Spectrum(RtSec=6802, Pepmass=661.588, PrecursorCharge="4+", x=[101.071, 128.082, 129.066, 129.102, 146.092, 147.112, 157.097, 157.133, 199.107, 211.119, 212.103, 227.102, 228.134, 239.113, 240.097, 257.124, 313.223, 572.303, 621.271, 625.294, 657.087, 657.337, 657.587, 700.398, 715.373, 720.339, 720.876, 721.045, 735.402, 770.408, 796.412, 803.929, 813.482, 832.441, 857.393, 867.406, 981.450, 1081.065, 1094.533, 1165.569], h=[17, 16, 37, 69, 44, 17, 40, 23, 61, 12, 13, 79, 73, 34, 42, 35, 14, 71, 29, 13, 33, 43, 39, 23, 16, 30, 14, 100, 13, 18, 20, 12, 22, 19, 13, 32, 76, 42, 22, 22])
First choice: QQPEPASELGHSLNENVLKPAQEK
How sure: 0.90
Modifications: none | Formula: C113H183N33O40 | Calculated mass: 2642.3300 Da | Explained intensity: 65% | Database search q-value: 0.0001 | Protein: Isoform 2 of ADP-ribosylation factor GTPase-activating protein 1 (ARFGAP1, Q8N6T3-2)
Ion assignments:
101.071	a1
129.102	y1-H2O
147.112	y1
199.107	int. PE-CO
227.102	int. PE
228.134	int. LN
239.113	b2-H2O
240.097	b2-NH3
257.124	b2
572.303	y5
657.087	parent-H2O++++
657.337	parent-NH3++++
657.587	parent-NH3++++ isotope
700.398	y6
721.045	y20+++
735.402	y13++
796.412	y22+++
803.929	y14++
813.482	y7
832.441	y15++
857.393	b16-H2O++
1081.065	y20++

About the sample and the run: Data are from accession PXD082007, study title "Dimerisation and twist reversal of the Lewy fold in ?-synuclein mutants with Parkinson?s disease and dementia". The specimen is from Homo sapiens. Enzymatic digestion was performed using trypsin. The peptide ions were fragmented by HCD.